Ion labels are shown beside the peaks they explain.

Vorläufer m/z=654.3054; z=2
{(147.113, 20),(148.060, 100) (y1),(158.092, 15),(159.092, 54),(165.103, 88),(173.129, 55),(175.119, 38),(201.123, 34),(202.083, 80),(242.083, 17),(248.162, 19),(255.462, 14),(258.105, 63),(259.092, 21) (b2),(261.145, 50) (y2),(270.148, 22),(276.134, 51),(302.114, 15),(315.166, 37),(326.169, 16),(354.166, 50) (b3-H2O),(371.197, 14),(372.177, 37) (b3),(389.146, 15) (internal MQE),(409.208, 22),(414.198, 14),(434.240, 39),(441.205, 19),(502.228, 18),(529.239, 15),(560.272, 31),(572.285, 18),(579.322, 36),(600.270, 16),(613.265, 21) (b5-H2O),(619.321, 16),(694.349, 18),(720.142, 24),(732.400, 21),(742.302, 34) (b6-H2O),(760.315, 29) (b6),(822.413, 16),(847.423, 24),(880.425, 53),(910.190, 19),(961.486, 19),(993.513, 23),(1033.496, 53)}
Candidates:
* EELMQELSSLE	99%
Modified residues: none; Elemental formula: C54H90N12O23S; Theoretical neutral mass: 1306.5962 Da; Precursor error: -0.0 ppm; Share of listed intensity explained: 24%; Cleavages seen: 5 of 10; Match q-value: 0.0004; From protein: Lys-63-specific deubiquitinase BRCC36 (BRCC3, P46736); Location: 306-316; Taxon: Homo sapiens; Measured neutral mass: 1306.596 Da; Order not shown by the fragments: M4-E6, L7-S9

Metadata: Species: Homo sapiens. Conditions of this sample: material: cells; extract: streptavidin pull-down of biotinylated proteins. Protease: trypsin. Mass spectrometer used: Q Exactive HF. The peak lists were processed by MaxQuant, which moves fragments of known charge to their 1+ m/z.